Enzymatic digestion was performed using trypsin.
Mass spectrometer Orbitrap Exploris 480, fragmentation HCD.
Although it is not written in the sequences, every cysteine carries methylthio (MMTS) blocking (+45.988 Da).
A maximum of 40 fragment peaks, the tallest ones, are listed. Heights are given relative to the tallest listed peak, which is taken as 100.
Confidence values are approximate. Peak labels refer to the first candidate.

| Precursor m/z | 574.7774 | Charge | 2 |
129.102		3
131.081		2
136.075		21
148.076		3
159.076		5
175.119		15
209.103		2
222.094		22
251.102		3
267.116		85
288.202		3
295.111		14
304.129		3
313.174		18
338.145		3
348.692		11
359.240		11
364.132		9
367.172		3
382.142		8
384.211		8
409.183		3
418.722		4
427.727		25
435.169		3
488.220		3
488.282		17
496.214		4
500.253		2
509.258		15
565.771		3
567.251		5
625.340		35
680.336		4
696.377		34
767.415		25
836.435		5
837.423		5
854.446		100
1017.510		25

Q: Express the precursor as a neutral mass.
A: That works out to 1147.540 Da: (m/z − 1.00728) × 2.

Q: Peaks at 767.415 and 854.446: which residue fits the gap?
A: Peak-to-peak difference 87.031; matches serine (S), residue mass 87.032.

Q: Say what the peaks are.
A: 131.081 (int SA-CO); 136.075 (imm(Y)); 159.076 (int SA); 175.119 (y1); 209.103 (int AH); 251.102 (int YS); 267.116 (a2); 288.202 (y2); 295.111 (b2); 313.174 (y5²⁺); 338.145 (int AHE); 348.692 (y6²⁺); 359.240 (y3); 364.132 (b3-H2O); 367.172 (int SAAH); 382.142 (b3); 384.211 (y7²⁺); 409.183 (int AAHE); 418.722 (y8-H2O²⁺); 427.727 (y8²⁺); 435.169 (b4-H2O); 488.282 (y4); 500.253 (y9-H2O²⁺); 509.258 (y9²⁺); 565.771 (precursor-H2O²⁺); 625.340 (y5); 696.377 (y6); 767.415 (y7); 836.435 (y8-H2O); 837.423 (y8-NH3); 854.446 (y8); 1017.510 (y9)

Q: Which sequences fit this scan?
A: MYSAAHEAIR
How sure: high, 99%